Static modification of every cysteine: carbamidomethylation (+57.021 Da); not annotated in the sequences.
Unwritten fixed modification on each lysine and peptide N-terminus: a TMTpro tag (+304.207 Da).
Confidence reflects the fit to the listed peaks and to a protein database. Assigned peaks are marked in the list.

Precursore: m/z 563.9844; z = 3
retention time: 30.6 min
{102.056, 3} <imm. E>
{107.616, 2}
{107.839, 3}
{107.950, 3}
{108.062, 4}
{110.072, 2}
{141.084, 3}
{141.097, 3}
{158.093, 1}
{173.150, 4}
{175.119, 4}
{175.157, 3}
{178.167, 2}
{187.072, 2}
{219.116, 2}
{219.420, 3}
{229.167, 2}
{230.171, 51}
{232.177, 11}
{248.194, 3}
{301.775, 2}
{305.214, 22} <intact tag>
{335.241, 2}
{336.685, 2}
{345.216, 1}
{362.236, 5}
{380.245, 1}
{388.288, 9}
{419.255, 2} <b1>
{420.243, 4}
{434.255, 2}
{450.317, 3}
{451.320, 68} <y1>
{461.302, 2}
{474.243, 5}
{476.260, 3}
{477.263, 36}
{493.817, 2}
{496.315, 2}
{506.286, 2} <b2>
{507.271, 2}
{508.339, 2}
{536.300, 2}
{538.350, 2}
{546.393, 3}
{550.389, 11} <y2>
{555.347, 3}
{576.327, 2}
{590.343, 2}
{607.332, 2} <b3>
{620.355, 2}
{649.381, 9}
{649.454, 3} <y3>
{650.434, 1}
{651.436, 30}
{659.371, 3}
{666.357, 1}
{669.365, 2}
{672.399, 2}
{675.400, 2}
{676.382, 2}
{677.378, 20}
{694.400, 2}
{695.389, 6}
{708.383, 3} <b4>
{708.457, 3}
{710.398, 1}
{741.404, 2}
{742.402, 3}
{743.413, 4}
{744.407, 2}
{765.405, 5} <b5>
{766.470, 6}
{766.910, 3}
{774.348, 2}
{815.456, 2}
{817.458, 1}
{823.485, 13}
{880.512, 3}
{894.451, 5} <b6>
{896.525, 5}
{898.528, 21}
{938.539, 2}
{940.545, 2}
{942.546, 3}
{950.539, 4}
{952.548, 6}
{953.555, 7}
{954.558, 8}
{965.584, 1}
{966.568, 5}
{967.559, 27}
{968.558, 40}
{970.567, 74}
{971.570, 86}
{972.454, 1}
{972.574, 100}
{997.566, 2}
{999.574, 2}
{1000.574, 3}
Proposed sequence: NSTTGEM(ox)VVK
Confidence in the match: 0.90
Modified residues: oxidation on M7
Molecular formula: C59[13C]14H126N14[15N]4O24S
Precursor error: +2.9 ppm
Intensity explained: 14%
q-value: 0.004
Organism: Arabidopsis thaliana
Neutral mass: 1688.931 Da

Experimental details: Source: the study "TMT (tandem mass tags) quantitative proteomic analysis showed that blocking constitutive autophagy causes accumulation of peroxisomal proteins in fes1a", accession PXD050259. The sample originates from Arabidopsis thaliana. Sample conditions: material: seedlings; medium: MS solid medium. Protease: trypsin. Instrument and fragmentation method: Q Exactive HF, HCD.